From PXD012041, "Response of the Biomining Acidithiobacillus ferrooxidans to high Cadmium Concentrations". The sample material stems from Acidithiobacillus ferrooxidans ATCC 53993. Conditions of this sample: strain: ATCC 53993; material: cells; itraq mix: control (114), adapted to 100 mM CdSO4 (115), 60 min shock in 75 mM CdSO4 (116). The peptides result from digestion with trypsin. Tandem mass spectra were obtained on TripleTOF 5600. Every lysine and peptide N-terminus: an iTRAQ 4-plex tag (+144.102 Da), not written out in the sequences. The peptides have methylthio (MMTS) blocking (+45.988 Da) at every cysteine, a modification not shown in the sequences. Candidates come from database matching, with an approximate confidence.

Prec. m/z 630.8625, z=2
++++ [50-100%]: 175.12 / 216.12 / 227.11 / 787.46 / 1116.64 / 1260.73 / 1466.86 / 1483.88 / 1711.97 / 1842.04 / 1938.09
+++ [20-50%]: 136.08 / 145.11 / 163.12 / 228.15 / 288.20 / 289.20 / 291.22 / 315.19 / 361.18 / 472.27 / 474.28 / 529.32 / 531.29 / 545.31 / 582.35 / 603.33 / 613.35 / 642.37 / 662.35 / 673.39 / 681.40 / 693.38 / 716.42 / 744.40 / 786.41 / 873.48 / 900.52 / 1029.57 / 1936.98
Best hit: SELALELVSR
Assignment confidence: 0.99
Mods: only the fixed ones
Molecular formula: C52[13C]3H97N14[15N]O18
Theoretical neutral mass: 1259.7207 Da
Bond coverage: 6 of 9
Measured neutral mass: 1259.710 Da
Peak labels:
* 787.46 = y7
* 175.12 = y1
* 145.11 = whole tag
* 545.31 = b4
* 603.33 = y5
* 716.42 = y6
* 900.52 = b7
* 361.18 = b2